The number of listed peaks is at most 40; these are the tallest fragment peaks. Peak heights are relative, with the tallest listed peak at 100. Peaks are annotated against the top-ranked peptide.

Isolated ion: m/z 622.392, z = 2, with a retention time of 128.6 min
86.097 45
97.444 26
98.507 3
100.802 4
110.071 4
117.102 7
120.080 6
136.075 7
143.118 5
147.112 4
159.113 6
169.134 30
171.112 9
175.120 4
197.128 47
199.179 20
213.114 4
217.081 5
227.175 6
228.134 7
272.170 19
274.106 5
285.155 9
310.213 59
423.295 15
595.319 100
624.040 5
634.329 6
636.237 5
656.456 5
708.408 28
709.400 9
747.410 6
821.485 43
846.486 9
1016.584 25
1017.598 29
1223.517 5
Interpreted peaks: y1 +R = 175.120; y2 +P = 272.170; y5 +PPE = 595.319; y6 +L = 708.408; y7 +I = 821.485; y9 +PV = 1017.598; b2 +LI = 227.175; b4 +PV = 423.295; a2 = 199.179; internal-PV-28 = 169.134; internal-PV = 197.128; internal-IPV = 310.213; L/I immonium = 86.097
Rank 1: LIPVILPPEPR
Posterior probability: 0.99
Modifications: none | Chemical formula: C60H102N14O14 | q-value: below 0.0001 | Protein match: Capping protein inhibiting regulator of actin like (Cracdl, E9Q3M9) | Location: 999-1009 | Protein's organism: Mus musculus | Measured neutral mass: 1242.769 Da

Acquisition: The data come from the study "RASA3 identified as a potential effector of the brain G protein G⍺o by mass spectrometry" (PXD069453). Origin (species): Mus musculus. Experimental condition: material: whole brain lysate immunoprecipitate; treatment: control IgG IP; extract: gel plug in-gel tryptic digest. Enzymatic digestion was performed using trypsin. MS/MS on Q Exactive Plus, fragmentation by HCD.